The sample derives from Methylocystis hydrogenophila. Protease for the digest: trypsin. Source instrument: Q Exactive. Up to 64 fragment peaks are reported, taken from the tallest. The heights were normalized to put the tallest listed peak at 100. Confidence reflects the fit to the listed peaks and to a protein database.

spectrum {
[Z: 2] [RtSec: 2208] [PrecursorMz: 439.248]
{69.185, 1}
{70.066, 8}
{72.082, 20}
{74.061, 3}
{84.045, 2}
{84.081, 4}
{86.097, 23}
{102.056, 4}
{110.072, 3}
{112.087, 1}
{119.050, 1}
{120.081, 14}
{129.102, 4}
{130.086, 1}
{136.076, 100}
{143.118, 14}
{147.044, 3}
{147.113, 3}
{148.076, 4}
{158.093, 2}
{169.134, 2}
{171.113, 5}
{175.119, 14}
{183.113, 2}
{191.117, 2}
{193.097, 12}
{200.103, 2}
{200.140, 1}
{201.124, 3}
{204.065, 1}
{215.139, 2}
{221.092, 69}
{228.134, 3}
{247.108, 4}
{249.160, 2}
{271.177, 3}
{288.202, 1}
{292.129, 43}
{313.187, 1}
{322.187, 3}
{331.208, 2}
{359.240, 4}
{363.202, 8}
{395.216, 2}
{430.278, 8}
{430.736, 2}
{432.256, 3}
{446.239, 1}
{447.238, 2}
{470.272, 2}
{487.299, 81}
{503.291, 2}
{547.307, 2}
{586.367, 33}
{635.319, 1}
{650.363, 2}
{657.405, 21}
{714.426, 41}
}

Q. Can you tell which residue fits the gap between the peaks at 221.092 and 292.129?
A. The spacing of 71.037 matches alanine (A), whose residue mass is 71.037.

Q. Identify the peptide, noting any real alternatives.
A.
1. YGAVGAALR (very strong, 99%)

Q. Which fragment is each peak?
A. 72.082 immonium V | 86.097 immonium L/I | 112.087 immonium R-NH3 | 136.076 immonium Y | 143.118 AV-CO internal | 158.093 y1-NH3+ | 171.113 AV internal | 175.119 y1+ | 193.097 a2+ | 200.103 GAA internal | 221.092 b2+ | 228.134 GAV internal | 271.177 y2-NH3+ | 288.202 y2+ | 292.129 b3+ | 313.187 GAAL internal | 359.240 y3+ | 430.278 y4+ | 430.736 parent-NH3++ | 470.272 y5-NH3+ | 487.299 y5+ | 586.367 y6+ | 657.405 y7+ | 714.426 y8+

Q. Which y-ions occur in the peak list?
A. y1, y2, y3, y4, y5, y6, y7 and y8.

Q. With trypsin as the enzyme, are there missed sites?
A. None.

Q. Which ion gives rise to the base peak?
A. Ion: immonium Y. m/z: 136.076. Corresponds to the immonium ion of tyrosine.

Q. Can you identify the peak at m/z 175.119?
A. It is y1+ at m/z 175.119: the last residue (R), charge 1+.